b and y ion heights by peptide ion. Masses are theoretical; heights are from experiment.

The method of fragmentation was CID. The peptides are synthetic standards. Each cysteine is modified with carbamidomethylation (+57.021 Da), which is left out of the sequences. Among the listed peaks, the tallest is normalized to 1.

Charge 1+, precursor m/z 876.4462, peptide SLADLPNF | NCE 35
280.129 : 0.020 [y2], 377.182 : 1.000 [y3]
387.187 : 0.020 [b4], 490.266 : 0.070 [y4]
500.271 : 0.190 [b5], 597.324 : 0.030 [b6]
605.293 : 0.020 [y5], 676.330 : 0.050 [y6]
711.367 : 0.290 [b7]

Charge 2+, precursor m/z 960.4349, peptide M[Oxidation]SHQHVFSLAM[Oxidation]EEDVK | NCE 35
490.251 : 0.080 [y4], 500.192 : 0.120 [b4]
619.293 : 0.120 [y5], 637.251 : 0.160 [b5]
651.292 : 0.040 [b11^2+], 715.813 : 0.120 [b12^2+]
736.320 : 0.240 [b6], 766.329 : 0.160 [y6]
837.366 : 1.000 [y7], 843.401 : 0.520 [y14^2+]
883.388 : 0.200 [b7], 887.382 : 0.440 [b15^2+]
950.450 : 0.240 [y8], 1037.482 : 0.200 [y9]
1083.504 : 0.120 [b9], 1154.541 : 0.200 [b10]
1184.550 : 0.400 [y10], 1283.619 : 0.200 [y11]
1301.577 : 0.040 [b11], 1420.678 : 0.240 [y12]
1430.619 : 0.080 [b12], 1548.736 : 0.080 [y13]
1559.662 : 0.040 [b13], 1674.689 : 0.240 [b14]

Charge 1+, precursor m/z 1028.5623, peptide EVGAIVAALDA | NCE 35
470.261 : 0.050 [b5], 559.309 : 0.050 [y6]
569.329 : 0.090 [b6], 640.366 : 0.140 [b7]
672.393 : 0.020 [y7], 711.404 : 0.430 [b8]
743.430 : 0.030 [y8], 800.451 : 0.040 [y9]
824.488 : 0.900 [b9], 899.520 : 0.030 [y10]
939.515 : 1.000 [b10]